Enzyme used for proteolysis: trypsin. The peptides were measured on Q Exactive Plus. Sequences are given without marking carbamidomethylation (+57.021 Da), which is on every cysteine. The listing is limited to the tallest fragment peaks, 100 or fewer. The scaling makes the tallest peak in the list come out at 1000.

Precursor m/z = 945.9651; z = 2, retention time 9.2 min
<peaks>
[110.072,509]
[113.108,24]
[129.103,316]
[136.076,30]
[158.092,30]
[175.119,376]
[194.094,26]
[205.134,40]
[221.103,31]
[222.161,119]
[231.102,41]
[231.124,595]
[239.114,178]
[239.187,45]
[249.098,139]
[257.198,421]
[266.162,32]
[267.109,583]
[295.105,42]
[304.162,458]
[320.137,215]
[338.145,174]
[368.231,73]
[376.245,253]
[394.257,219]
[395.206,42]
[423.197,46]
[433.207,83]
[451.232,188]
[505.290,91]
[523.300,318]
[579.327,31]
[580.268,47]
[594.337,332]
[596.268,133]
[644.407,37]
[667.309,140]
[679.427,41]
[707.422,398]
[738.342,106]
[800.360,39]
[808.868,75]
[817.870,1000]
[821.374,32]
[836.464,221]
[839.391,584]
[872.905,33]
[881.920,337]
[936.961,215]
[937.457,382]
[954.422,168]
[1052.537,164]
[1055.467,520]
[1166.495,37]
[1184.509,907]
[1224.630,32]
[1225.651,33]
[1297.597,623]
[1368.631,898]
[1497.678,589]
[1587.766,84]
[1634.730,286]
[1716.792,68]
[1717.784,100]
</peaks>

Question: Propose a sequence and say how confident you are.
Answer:
- KKHEAIETDTAAYEER (almost certain, 99%)

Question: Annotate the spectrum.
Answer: [(817.870, "y14++"), (1184.509, "y10"), (1368.631, "y12"), (1297.597, "y11"), (1497.678, "y13"), (839.391, "y7"), (267.109, "int HE"), (1055.467, "y9"), (110.072, "H immonium"), (304.162, "y2"), (257.198, "b2"), (707.422, "b6"), (937.457, "parent-NH3++"), (175.119, "y1"), (881.920, "y15++"), (594.337, "b5"), (523.300, "b4"), (1634.730, "y14"), (376.245, "b3-H2O"), (836.464, "b7"), (394.257, "b3"), (936.961, "parent-H2O++"), (320.137, "int HEA-H2O"), (451.232, "int HEAI"), (239.114, "int HE-CO"), (338.145, "int HEA"), (954.422, "y8"), (1052.537, "b9"), (667.309, "y5"), (249.098, "int HE-H2O"), (596.268, "y4"), (738.342, "y6"), (505.290, "b4-H2O"), (1587.766, "b14"), (433.207, "y3"), (808.868, "y14-H2O++"), (239.187, "b2-H2O"), (395.206, "int KHE"), (679.427, "a6"), (1166.495, "y10-H2O"), (872.905, "y15-H2O++"), (266.162, "int KH"), (821.374, "y7-H2O"), (1224.630, "b11"), (158.092, "y1-NH3"), (136.076, "Y immonium")]

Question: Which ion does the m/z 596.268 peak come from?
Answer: Ion y4 is the peak at m/z 596.268: the last 4 residues (YEER), charge 1+.

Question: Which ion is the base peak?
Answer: The ion y14++ accounts for m/z 817.870: the last 14 residues (HEAIETDTAAYEER), charge 2+.

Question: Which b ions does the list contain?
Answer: b2, b3, b4, b5, b6, b7, b9, b11 and b14.

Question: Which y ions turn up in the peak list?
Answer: y1, y2, y3, y4, y5, y6, y7, y8, y9, y10, y11, y12, y13, y14 and y15.